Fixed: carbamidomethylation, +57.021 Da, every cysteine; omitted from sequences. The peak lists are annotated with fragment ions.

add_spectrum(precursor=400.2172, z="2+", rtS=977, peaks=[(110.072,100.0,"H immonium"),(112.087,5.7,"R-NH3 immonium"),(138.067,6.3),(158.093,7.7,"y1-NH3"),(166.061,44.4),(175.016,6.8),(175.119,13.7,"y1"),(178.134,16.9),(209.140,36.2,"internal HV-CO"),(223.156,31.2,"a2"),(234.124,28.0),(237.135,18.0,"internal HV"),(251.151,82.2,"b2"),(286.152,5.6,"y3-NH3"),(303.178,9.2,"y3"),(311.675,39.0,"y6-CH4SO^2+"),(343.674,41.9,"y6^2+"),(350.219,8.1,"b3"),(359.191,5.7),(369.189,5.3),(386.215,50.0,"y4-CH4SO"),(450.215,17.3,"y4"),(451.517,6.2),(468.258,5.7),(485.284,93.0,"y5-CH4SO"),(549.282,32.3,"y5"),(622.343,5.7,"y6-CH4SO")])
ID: LHVM[Oxidation]AGR (99%)
PTMs: oxidation on M4 | Elemental formula: C33H58N12O9S | Matched intensity: 83% | Backbone bonds with an ion: 5 of 6 | Protein: Hemopexin (HPX, F6X1I8) | Organism: Equus caballus | Observed mass: 798.420 Da | Order not shown by the fragments: A5-G6

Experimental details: The sample is from Equus caballus. Sample details: material: synovial fluid; extract: native (no depletion). Proteins were cut into peptides with trypsin. The instrument was Q Exactive.